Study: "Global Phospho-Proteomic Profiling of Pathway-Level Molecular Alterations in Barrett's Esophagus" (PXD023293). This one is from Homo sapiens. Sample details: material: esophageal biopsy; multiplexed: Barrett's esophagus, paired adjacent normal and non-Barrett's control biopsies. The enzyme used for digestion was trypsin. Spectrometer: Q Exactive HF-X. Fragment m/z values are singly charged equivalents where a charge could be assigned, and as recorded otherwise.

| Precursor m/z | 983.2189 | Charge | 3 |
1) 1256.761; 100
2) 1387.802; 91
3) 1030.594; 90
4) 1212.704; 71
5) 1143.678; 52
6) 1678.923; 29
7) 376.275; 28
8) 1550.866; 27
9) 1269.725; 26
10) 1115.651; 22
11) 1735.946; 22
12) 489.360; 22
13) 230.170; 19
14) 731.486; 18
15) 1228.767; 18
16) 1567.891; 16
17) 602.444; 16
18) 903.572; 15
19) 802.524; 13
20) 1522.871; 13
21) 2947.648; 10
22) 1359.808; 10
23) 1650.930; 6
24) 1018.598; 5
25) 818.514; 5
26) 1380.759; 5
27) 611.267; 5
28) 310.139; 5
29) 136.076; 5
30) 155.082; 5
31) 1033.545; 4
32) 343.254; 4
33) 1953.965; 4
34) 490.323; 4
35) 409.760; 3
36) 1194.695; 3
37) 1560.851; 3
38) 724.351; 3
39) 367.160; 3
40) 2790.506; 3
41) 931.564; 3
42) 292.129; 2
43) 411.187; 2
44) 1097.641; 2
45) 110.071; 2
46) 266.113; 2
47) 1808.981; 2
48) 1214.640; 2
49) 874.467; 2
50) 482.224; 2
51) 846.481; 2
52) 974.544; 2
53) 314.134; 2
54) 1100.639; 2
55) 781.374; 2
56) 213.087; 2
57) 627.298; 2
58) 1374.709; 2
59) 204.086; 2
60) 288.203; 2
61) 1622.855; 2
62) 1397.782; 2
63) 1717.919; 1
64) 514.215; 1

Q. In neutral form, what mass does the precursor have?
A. 2946.635 Da. Working: subtract the proton mass 1.00728 from the m/z, then multiply by 3.

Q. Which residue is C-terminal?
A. Lysine [K].

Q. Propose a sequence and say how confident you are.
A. (+229.16)-GSK(+229.16)SPDLLMYQGPPDTAEIIK(+229.16), 0.99

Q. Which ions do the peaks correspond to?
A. 136.076: immonium Y | 155.082: int. GP | 213.087: int. PD | 230.170: whole tag | 292.129: int. YQ | 310.139: int. PPD | 314.134: int. PDT | 367.160: int. GPPD | 376.275: y1 | 409.760: b4^2 | 411.187: int. PPDT | 482.224: int. PPDTA | 489.360: y2 | 514.215: int. PDTAE | 602.444: y3 | 611.267: int. PPDTAE | 627.298: int. PDTAEI | 731.486: b3 | 802.524: y5 | 818.514: b4 | 903.572: y6 | 1018.598: y7 | 1030.594: b6 | 1097.641: y8-18 | 1115.651: y8 | 1143.678: b7 | 1194.695: y9-18 | 1212.704: y9 | 1228.767: a8 | 1256.761: b8 | 1269.725: y10 | 1359.808: a9 | 1380.759: y11-17 | 1387.802: b9 | 1397.782: y11 | 1522.871: a10 | 1550.866: b10 | 1560.851: y12 | 1650.930: a11 | 1678.923: b11 | 1735.946: b12 | 2947.648: precursor

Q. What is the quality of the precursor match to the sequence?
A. Calculated m/z: 983.2188; error: +0.1 ppm.

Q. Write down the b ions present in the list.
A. b3, b4, b6, b7, b8, b9, b10, b11 and b12.

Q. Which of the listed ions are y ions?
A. y1, y2, y3, y5, y6, y7, y8, y9, y10, y11 and y12.